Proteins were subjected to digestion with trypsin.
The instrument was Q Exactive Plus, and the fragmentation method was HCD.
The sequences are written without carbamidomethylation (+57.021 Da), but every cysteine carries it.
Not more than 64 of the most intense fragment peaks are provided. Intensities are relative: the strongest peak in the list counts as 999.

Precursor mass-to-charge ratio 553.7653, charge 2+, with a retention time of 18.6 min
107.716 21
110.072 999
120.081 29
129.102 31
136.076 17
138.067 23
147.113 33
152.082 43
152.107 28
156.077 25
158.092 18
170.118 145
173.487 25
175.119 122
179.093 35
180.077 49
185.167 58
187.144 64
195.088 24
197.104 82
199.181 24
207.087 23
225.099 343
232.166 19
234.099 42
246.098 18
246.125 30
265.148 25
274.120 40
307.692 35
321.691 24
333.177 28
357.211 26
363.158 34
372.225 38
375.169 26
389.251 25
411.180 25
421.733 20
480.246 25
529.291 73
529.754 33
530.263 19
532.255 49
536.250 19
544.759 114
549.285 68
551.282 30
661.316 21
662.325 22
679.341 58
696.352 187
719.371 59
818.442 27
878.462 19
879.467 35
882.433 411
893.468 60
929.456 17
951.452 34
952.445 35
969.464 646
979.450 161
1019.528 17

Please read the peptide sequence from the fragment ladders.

The neutral mass of the precursor (m/z 553.7653, 2+) is 1105.516 Da.

Stepping through the y ions from the C-terminus, beginning from water plus a proton (19.018):
y1 175.119: +156.101 = R
y(n) 389.251: +214.132 = a gap (could be L/I + T, in either order)
y(n) 549.285: +160.034 = C(+57.02)
y(n) 696.352: +147.067 = F
y(n) 882.433: +186.081 = W
y(n) 969.464: +87.031 = S
Between the last y ion and the whole peptide (MH+): 137.06 = H

b fragments, read from the N-terminus, starting with one proton (1.007):
b2 225.099: +224.092 = a gap (could be H + S, in either order)
b3 411.180: +186.081 = W

From these steps alone: HSWFC[gap 214.132]R.

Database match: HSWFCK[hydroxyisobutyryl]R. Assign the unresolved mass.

K[hydroxyisobutyryl] weighs 214.132, for the gap of 214.132.
Total: 1105.513 Da calculated, 1105.516 Da from the precursor.

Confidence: 0.90
Explained peaks: immonium H 110.072, immonium F 120.081, y(1)-NH3+ 158.092, y(1)+ 175.119, a(2)+ 197.104, b(2)-H2O+ 207.087, b(2)+ 225.099, internal-SW-CO 246.125, internal-SW 274.120, y(2)-NH3+ 372.225, internal-CK[hydroxyisobutyryl] 375.169, y(2)+ 389.251, b(3)+ 411.180, y(3)-NH3+ 532.255, p-H2O++ 544.759, y(3)+ 549.285, y(4)+ 696.352, y(5)+ 882.433, y(6)-H2O+ 951.452, y(6)-NH3+ 952.445, y(6)+ 969.464